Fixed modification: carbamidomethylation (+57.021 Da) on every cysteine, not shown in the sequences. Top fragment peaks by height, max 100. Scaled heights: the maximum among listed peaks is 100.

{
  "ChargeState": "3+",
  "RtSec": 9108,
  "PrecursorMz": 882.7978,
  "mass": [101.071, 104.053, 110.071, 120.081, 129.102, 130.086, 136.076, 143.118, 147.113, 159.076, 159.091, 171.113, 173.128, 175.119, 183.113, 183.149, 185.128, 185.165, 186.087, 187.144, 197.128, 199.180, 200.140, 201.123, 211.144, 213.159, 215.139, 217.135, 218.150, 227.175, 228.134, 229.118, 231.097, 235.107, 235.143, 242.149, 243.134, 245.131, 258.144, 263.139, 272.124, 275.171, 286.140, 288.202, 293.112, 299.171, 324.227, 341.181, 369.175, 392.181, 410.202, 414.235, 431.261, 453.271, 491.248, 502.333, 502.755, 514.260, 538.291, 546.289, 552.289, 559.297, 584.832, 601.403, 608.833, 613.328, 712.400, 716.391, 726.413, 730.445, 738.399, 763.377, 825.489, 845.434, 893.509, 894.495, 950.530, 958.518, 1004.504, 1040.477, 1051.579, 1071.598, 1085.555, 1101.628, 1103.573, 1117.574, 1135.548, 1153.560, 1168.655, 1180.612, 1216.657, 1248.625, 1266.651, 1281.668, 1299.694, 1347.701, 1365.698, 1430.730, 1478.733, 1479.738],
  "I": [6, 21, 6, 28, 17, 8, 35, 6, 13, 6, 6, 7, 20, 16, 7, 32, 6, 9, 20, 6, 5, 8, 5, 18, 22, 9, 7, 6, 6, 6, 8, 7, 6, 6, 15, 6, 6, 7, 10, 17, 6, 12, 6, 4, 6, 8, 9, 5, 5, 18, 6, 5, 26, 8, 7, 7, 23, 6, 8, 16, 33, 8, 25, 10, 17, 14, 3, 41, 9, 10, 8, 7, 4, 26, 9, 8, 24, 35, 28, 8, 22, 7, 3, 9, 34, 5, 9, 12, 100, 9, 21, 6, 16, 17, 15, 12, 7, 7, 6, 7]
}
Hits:
1. VYEVGKEQAVLMMPILEGLDGVQK (prob. 0.99)
Error: -3.5 ppm
Intensity explained: 67%
Bond coverage: 16 of 23
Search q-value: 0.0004
Measured neutral mass: 2645.372 Da
Stretches of unproven order: V1-Y2, G5-A9, G18-L19, G21-V22
What each peak is: Imm-Q = 101.07, Imm-M = 104.05, y1-H2O = 129.10, y1-NH3 = 130.09, Imm-Y = 136.08, internal-AV-CO = 143.12, y1 = 147.11, internal-AV = 171.11, internal-PI-CO = 183.15, internal-VL-CO = 185.17, internal-IL-CO = 199.18, internal-VQ-CO = 200.14, internal-EV-CO = 201.12, internal-PI = 211.14, internal-VL = 213.16, internal-LE-CO = 215.14, internal-IL = 227.18, internal-VQ = 228.13, internal-EV = 229.12, a2 = 235.14, internal-LE = 243.13, b2-H2O = 245.13, y2-NH3 = 258.14, b2 = 263.14, internal-DGV = 272.12, y2 = 275.17, internal-EVG = 286.14, internal-YE = 293.11, internal-QAV = 299.17, internal-PIL = 324.23, b3 = 392.18, y4-NH3 = 414.24, y4 = 431.26, internal-PILE = 453.27, b4 = 491.25, b9++ = 502.76, y5 = 546.29, b10++ = 552.29, y11++ = 584.83, b11++ = 608.83, y7 = 716.39, y8 = 845.43, y9 = 958.52, b9 = 1004.50, y10 = 1071.60, b10-H2O = 1085.56, b10 = 1103.57, y11 = 1168.66, b11 = 1216.66, y12 = 1299.69, b12 = 1347.70, y13 = 1430.73, b13 = 1478.73, b13 iso1 = 1479.74

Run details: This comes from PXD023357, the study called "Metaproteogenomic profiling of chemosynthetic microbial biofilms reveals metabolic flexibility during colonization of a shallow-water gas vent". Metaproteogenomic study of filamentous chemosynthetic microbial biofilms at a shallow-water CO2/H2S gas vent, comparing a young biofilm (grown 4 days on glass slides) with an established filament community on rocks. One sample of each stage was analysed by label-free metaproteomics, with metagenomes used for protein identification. Sample details: organism: microbial mat metagenome (Epsilon- and Gammaproteobacteria); material: filamentous microbial biofilm; setting: shallow-water marine gas vent, about 3 m depth; extract: total protein, Laemmli buffer and urea, in-gel trypsin digest; method: label-free nanoLC-MS/MS, C18, Q Exactive HF, data-dependent acquisition. The proteins underwent trypsin digestion.